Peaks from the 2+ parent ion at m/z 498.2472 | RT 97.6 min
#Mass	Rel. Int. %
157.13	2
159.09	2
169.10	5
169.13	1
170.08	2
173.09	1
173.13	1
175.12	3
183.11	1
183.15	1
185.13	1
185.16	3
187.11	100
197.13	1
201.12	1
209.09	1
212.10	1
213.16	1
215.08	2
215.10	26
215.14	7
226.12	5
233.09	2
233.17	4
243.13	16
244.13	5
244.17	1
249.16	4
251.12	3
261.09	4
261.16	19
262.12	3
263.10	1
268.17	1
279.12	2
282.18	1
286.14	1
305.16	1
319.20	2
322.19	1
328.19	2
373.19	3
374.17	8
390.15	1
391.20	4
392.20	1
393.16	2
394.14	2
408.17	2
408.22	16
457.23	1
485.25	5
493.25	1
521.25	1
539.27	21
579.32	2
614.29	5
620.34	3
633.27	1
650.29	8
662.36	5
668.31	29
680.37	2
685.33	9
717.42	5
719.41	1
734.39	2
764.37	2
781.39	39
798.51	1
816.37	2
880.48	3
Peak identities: 187.11 is a2, 781.39 is y6, 668.31 is y5, 215.10 is b2, 539.27 is y4, 261.16 is y2, 408.22 is y3, 243.13 is internal-IE, 374.17 is internal-IEM, 650.29 is y5-H2O, 215.14 is internal-IE-CO, 244.13 is y2-NH3, 391.20 is y6^2, 261.09 is internal-EM, 262.12 is internal-FN, 185.16 is internal-VI-CO, 251.12 is internal-MF-CO, 279.12 is internal-MF, 328.19 is b3, 764.37 is y6-NH3, 393.16 is internal-MFN, 233.09 is internal-EM-CO, 213.16 is internal-VI, 457.23 is b4
Suggested sequence: DVIEMFNK (confident)
PTMs: none; Monoisotopic mass: 994.4794 Da; Precursor mass error: +0.5 ppm; Matched intensity: 75%; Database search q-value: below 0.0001; Protein: Succinate--CoA ligase [ADP-forming] subunit alpha (sucD, O67547); Position in protein: 192-199; Measured neutral mass: 994.480 Da

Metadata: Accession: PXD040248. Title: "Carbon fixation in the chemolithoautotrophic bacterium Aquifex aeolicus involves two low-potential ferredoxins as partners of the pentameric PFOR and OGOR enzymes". Species of origin: Aquifex aeolicus. Proteins were subjected to digestion with trypsin. MS2 spectra: HCD, acquired on Q Exactive.